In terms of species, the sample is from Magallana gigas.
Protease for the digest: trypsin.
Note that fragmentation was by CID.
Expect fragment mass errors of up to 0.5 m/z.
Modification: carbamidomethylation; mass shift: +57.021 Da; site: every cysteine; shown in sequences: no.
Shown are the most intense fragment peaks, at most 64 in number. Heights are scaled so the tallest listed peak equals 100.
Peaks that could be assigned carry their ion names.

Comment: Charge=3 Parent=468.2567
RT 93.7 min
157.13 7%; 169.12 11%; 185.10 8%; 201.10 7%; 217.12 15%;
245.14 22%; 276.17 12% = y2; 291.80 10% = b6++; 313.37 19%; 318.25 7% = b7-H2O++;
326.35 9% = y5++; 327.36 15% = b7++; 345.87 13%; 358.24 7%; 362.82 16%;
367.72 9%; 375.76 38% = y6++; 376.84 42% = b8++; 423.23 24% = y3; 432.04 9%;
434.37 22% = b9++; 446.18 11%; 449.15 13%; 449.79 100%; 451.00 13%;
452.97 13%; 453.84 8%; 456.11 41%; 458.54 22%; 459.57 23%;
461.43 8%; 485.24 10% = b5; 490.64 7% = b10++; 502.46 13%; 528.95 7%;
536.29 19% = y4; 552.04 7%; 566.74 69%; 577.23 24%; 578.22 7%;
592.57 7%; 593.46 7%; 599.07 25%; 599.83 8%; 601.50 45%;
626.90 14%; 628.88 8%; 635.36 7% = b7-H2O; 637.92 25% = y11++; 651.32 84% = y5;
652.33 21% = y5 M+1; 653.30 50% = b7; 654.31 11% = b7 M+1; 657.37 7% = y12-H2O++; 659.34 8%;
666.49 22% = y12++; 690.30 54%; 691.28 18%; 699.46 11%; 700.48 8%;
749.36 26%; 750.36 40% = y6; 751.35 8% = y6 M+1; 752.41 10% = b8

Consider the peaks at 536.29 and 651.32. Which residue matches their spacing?
Taking the difference yields 115.03, in agreement with aspartate (D), residue mass 115.03.

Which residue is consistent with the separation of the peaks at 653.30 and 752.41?
The residue matching the gap of 99.11 is valine (V), residue mass 99.07.

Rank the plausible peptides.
{"AGDKLPAVDLFEK": 0.99}